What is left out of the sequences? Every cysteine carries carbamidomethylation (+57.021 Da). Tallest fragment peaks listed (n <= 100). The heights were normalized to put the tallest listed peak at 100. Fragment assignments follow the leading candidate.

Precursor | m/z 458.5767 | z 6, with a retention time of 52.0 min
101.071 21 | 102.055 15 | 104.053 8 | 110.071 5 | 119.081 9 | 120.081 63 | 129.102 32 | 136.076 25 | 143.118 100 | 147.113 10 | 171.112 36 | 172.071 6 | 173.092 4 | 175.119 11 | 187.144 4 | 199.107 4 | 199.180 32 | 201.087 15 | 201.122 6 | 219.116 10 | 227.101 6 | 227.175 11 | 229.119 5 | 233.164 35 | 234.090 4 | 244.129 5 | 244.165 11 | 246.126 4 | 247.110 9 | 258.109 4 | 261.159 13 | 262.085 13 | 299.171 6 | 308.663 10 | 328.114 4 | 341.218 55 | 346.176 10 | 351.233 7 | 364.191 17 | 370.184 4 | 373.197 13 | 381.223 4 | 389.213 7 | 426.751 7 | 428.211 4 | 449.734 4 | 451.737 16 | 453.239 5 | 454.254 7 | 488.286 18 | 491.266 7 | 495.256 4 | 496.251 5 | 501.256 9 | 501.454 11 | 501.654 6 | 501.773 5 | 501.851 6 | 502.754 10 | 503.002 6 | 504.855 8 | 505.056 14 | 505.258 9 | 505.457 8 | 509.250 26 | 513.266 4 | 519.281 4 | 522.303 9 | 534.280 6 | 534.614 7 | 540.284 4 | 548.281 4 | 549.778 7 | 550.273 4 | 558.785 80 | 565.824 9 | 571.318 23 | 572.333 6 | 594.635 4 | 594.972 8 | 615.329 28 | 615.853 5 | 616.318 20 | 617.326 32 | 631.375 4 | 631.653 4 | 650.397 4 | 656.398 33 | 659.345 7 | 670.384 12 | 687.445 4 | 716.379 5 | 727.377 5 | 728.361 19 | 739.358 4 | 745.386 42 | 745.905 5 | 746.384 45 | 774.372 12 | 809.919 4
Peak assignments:
| m/z | ion |
|---|---|
| 175.119 | y1 |
| 522.303 | y4 |
| 650.397 | y5 |
| 501.773 | y8++ |
| 565.824 | y9++ |
| 454.254 | y11+++ |
| 809.919 | y13++ |
| 540.284 | y13+++ |
| 594.635 | y14+++ |
| 227.175 | b2 |
| 199.180 | a2 |
| 101.071 | Imm-Q |
| 102.055 | Imm-E |
| 104.053 | Imm-M |
| 110.071 | Imm-H |
| 136.076 | Imm-Y |
| 594.972 | y14+++ 13C |
Rank 1: LLPEKGTPEYEEMVKSHQKAYLR (confidence 90%)
Modifications: none
Formula: C123H196N32O37S
Theoretical neutral mass: 2745.4160 Da
Neutral mass: 2745.417 Da

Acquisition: Conditions of this sample: material: tempeh; extract: SDS lysate, S-Trap tryptic peptides. Digestion enzyme: trypsin. Mass spectrometer Orbitrap Exploris 480, fragmentation HCD.